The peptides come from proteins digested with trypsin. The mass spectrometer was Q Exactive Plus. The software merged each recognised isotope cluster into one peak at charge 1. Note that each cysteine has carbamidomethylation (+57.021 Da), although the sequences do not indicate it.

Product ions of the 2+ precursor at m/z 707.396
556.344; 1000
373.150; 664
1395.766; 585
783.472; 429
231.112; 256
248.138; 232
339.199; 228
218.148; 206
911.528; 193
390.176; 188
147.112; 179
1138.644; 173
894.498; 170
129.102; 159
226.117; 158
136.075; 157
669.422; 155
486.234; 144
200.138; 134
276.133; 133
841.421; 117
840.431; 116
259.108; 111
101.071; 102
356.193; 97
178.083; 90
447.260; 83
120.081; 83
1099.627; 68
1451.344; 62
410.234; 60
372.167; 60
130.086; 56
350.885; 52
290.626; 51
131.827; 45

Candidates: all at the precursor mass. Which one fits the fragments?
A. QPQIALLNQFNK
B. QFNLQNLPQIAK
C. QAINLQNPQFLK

B, sequence QFNLQNLPQIAK.

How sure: confident, 99%
Explained peaks:
- a1, 101.071
- immonium F, 120.081
- y1-H2O, 129.102
- y1-NH3, 130.086
- y1, 147.112
- y2-H2O, 200.138
- y2, 218.148
- internal PQ, 226.117
- a2, 248.138
- b2-NH3, 259.108
- b2, 276.133
- internal LPQ, 339.199
- internal NLQ, 356.193
- b3-H2O, 372.167
- b3-NH3, 373.150
- b3, 390.176
- b4-NH3, 486.234
- y5, 556.344
- y6, 669.422
- y7, 783.472
- b7-H2O, 840.431
- b7-NH3, 841.421
- y8-NH3, 894.498
- y8, 911.528
- y10, 1138.644